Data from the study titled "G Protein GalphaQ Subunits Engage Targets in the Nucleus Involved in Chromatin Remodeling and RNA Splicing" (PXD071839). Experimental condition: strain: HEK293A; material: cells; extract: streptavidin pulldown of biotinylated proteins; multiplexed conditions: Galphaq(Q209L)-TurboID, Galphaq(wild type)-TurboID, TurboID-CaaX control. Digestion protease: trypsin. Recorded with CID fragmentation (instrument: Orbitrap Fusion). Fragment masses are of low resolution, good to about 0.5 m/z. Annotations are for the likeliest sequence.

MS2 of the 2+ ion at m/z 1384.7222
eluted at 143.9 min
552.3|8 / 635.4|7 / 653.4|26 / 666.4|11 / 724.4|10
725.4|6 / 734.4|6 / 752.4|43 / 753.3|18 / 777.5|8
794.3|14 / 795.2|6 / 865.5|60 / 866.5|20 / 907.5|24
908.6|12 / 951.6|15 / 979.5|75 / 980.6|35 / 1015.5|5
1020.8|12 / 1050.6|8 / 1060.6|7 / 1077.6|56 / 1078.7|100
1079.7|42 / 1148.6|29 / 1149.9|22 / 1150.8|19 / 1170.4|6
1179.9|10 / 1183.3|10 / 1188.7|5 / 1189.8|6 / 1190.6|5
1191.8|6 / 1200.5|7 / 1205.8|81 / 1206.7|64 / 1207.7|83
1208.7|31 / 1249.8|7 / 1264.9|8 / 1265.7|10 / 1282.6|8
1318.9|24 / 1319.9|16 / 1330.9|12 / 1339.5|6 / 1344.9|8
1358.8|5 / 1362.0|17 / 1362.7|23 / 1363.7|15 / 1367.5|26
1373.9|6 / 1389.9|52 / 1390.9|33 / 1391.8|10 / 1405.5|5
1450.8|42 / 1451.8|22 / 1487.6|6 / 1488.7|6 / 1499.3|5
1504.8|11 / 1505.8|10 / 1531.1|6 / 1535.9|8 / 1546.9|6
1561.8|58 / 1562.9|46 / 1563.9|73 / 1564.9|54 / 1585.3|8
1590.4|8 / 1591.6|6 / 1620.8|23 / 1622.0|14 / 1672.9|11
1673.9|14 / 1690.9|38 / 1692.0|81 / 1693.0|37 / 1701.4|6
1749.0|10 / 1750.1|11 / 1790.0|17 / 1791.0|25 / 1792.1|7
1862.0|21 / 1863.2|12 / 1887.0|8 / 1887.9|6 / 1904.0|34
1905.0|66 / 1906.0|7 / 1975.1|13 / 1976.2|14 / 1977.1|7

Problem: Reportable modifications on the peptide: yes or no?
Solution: Yes, this peptide has a TMTpro tag on the N-terminus and carbamidomethylation on C2.

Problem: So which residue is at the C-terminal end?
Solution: R = arginine.

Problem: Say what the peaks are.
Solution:
* 1078.7 = b7
* 1207.7 = b8
* 1205.8 = y11
* 1692.0 = b14
* 979.5 = b6
* 1563.9 = b12
* 1206.7 = y11 isotope
* 865.5 = b5
* 1561.8 = y15
* 1077.6 = y9
* 1564.9 = b12 isotope
* 1389.9 = y13
* 1562.9 = y15 isotope
* 752.4 = b4
* 1450.8 = b11
* 1079.7 = b7 isotope
* 1690.9 = y16
* 1693.0 = b14 isotope
* 980.6 = b6 isotope
* 1904.0 = y18
* 1390.9 = y13 isotope
* 1208.7 = b8 isotope
* 1148.6 = y10
* 653.4 = b3
* 1318.9 = y12
* 907.5 = y7
* 1620.8 = b13
* 1362.7 = b10-NH3
* 1451.8 = b11 isotope
* 1862.0 = b16
* 866.5 = b5 isotope
* 753.3 = b4 isotope
* 1790.0 = y17
* 1319.9 = y12 isotope
* 951.6 = a6
* 1363.7 = b10-NH3 isotope
* 1976.2 = b17 isotope
* 794.3 = y6
* 1622.0 = b13 isotope
* 1673.9 = b14-H2O or y16-NH3
* 1975.1 = b17
* 1863.2 = b16 isotope
* 1020.8 = y8
* 908.6 = y7 isotope
* 666.4 = y5
* 1672.9 = y16-H2O
* 1504.8 = y14
* 1750.1 = b15 isotope
* 1505.8 = y14 isotope
* 1749.0 = b15
* 724.4 = a4
* 1535.9 = a12
* 1887.0 = y18-NH3
* 777.5 = y6-NH3
* 635.4 = b3-H2O
* 734.4 = b4-H2O
* 1546.9 = b12-NH3
* 795.2 = y6 isotope
* 1189.8 = b8-H2O
* 1887.9 = y18-NH3 isotope
* 1188.7 = y11-NH3

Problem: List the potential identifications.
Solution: (tmtpro)-SC(cam)TVLNVEGDALGAGLLQNYVDR - very strong

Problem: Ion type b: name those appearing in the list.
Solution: b3, b4, b5, b6, b7, b8, b11, b12, b13, b14, b15, b16 and b17.

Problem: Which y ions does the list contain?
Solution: y5, y6, y7, y8, y9, y10, y11, y12, y13, y14, y15, y16, y17 and y18.

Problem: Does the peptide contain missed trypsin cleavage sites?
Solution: None were missed.